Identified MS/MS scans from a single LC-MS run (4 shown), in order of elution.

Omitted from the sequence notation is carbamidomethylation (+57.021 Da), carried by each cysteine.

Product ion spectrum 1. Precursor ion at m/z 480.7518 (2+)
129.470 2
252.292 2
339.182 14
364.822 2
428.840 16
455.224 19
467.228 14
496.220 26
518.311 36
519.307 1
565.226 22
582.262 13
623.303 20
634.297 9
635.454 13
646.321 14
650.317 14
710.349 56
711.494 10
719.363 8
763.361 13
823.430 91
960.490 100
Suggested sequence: HIKDEYR
Probability correct: 99%
Mods: none; Elemental formula: C42H65N13O13; Bonds covered: 5 of 6; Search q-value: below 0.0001; Precursor neutral mass: 959.489 Da
What each peak is: y3 = 467.23, y4-NH3 = 565.23, y4 = 582.26, b5 = 623.30, y5 = 710.35, y6 = 823.43, precursor = 960.49

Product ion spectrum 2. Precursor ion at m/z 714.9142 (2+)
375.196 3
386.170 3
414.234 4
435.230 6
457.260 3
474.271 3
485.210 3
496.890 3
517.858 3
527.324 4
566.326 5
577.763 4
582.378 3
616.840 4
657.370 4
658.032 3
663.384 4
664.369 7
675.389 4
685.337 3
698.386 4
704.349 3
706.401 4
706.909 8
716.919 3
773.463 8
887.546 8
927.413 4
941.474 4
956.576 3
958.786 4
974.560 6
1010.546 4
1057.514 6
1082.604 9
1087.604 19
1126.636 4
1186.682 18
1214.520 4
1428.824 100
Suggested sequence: NKVNSLVTVVNNK
Probability correct: 90%
Mods: none; Elemental formula: C61H109N19O20; Bonds covered: 5 of 12; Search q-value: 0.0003; Species: Flavobacterium johnsoniae; Precursor neutral mass: 1427.814 Da
What each peak is: y3 = 375.20, y4 = 474.27, precursor-NH3 2+ = 706.40, y7 = 773.46, y10 = 1087.60, y11 = 1186.68, precursor = 1428.82

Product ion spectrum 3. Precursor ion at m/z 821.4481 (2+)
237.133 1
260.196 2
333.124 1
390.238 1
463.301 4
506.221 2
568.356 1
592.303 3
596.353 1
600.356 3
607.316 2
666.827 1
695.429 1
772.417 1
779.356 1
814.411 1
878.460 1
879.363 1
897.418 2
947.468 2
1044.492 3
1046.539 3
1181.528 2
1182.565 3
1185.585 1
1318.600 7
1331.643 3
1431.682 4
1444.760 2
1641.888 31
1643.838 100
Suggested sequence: VVLFHVVDNETELK
Probability correct: 90%
Mods: none; Elemental formula: C75H120N18O23; Bonds covered: 4 of 13; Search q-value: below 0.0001; Species: Flavobacterium johnsoniae; Precursor neutral mass: 1640.882 Da
What each peak is: y2 = 260.20, y10 2+ = 592.30, b5 = 596.35, b6 = 695.43, y8 = 947.47, y9 = 1046.54, precursor = 1641.89
Another precursor seems to contribute: VLIHHFMLFSDER, charge 2, m/z 822.42; its peaks: b4 = 463.30, y4 = 506.22, y7 = 897.42, y10 = 1318.60, y11 = 1431.68

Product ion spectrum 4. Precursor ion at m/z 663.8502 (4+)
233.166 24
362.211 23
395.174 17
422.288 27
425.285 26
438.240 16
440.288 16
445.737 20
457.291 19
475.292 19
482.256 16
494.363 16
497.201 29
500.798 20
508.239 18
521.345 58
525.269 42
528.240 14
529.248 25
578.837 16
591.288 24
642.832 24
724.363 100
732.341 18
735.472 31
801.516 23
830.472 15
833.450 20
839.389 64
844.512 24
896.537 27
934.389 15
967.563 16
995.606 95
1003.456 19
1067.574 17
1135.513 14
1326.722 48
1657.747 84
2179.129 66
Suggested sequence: LFTLPKPVVPNALEMYDPVHDEK
Probability correct: 90%
Mods: none; Elemental formula: C123H190N28O35S; Bonds covered: 6 of 22; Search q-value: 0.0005; Precursor neutral mass: 2651.372 Da
What each peak is: a2 = 233.17, b3 = 362.21, TLPK internal = 440.29, b4 = 475.29, PKPVV internal = 521.35, PNALE internal = 525.27, y4 = 528.24, y6 = 724.36, y7 = 839.39, y14 = 1657.75

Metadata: Organism: Flavobacterium johnsoniae. Proteolytic enzyme: trypsin. Analysis was carried out on timsTOF Pro.